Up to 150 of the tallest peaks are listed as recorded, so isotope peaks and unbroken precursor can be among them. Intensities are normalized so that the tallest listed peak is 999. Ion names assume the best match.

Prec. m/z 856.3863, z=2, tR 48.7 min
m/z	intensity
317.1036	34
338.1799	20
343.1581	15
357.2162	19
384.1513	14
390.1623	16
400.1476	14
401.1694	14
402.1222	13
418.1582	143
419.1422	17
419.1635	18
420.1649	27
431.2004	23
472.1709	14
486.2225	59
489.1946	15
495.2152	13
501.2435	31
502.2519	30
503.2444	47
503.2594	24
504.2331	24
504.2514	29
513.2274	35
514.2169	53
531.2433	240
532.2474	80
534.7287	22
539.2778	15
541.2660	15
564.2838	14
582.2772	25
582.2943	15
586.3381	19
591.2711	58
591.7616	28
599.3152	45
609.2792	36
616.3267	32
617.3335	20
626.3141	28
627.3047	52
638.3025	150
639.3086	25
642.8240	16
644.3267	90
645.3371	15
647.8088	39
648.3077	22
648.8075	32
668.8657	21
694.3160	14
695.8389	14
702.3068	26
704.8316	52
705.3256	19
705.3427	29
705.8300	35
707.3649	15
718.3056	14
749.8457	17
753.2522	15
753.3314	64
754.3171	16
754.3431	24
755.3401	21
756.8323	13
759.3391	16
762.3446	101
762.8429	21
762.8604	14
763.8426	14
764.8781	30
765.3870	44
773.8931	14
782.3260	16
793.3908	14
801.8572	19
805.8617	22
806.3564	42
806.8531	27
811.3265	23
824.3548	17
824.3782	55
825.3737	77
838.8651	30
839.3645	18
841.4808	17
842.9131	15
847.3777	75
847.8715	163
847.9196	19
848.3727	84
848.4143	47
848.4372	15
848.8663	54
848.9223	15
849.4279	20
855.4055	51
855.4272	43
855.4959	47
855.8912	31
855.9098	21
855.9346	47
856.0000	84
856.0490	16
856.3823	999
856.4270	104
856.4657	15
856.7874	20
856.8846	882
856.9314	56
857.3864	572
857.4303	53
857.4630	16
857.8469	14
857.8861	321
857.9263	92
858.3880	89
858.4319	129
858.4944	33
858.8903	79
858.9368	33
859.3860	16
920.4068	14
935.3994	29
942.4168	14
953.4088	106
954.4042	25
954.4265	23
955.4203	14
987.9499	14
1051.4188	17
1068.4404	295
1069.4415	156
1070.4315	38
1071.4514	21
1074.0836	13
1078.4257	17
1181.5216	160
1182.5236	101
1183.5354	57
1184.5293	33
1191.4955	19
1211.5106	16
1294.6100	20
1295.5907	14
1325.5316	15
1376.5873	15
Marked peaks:
| m/z | ion |
|---|---|
| 338.18 | y2 |
| 638.30 | y4 |
| 753.33 | y5 |
| 824.38 | y6 |
| 953.41 | y7 |
| 1068.44 | y8 |
| 534.73 | y8++ |
| 1181.52 | y9 |
| 591.27 | y9++ |
| 1294.61 | y10 |
| 647.81 | y10++ |
| 704.83 | y11++ |
| 762.34 | y12++ |
| 805.86 | y13++ |
| 418.16 | b4 |
| 531.24 | b5 |
| 644.33 | b6 |
| 806.36 | y6-H2O |
| 935.40 | y7-H2O |
| 1051.42 | y8-NH3 |
| 400.15 | b4-H2O |
| 513.23 | b5-H2O |
| 514.22 | b5-NH3 |
| 626.31 | b6-H2O |
| 627.30 | b6-NH3 |
| 942.42 | b9-NH3 |
| 390.16 | a4 |
| 503.24 | a5 |
| 847.38 | precursor-H2O++ |
| 847.87 | precursor-NH3++ |
| 856.38 | precursor++ |
| 419.16 | b4 13C |
| 504.25 | a5 13C |
| 532.25 | b5 13C |
| 639.31 | y4 13C |
| 648.31 | y10++ 13C |
| 648.81 | y10++ 13C2 |
| 762.84 | y12++ 13C |
| 848.37 | precursor-NH3++ 13C |
| 954.40 | y7 13C |
| 1069.44 | y8 13C |
| 1182.52 | y9 13C |
| 1183.54 | y9 13C2 |
| 1184.53 | y9 13C3 |
Proposed sequence: TSDNLIDEADYHYR [confident]
Elemental formula: C73H106N20O28
Intensity explained: 46%
Backbone bonds with an ion: 11 of 13
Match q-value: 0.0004
Precursor neutral mass: 1710.758 Da
Residues whose order the peaks leave open: Y11-H12, Y13-R14

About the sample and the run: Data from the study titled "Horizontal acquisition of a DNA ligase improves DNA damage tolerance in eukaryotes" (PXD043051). The sample under study is from Adineta vaga. Recorded for this sample: material: whole animal soluble protein extract. The protease here was trypsin. Run on timsTOF Pro.